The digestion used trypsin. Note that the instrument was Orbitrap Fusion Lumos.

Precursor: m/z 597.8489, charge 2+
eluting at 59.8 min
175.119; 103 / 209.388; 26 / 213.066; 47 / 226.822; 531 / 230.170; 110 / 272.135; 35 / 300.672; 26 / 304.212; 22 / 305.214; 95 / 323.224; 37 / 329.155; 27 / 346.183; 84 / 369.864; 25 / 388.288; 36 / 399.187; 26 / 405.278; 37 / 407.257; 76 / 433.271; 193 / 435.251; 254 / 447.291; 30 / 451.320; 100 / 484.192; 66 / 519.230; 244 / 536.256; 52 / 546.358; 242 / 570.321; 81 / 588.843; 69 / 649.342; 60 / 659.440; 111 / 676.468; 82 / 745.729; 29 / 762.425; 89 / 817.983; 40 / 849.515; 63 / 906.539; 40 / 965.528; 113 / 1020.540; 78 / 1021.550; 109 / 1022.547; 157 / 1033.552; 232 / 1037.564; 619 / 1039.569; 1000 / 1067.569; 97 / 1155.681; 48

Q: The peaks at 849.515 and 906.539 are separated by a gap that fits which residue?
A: The residue matching the gap of 57.024 is glycine (G), residue mass 57.021.

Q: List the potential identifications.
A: (+304.21)-QLLW(+3.99)GNR [90%]

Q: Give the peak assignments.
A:
y1 175.119
y2-NH3 272.135
tag ion 305.214
y3-NH3 329.155
y3 346.183
a1 405.278
b1 433.271
y4-NH3 519.230
y4 536.256
b2 546.358
precursor-H2O 2+ 588.843
y5 649.342
b3 659.440
y6 762.425
b4 849.515
b5 906.539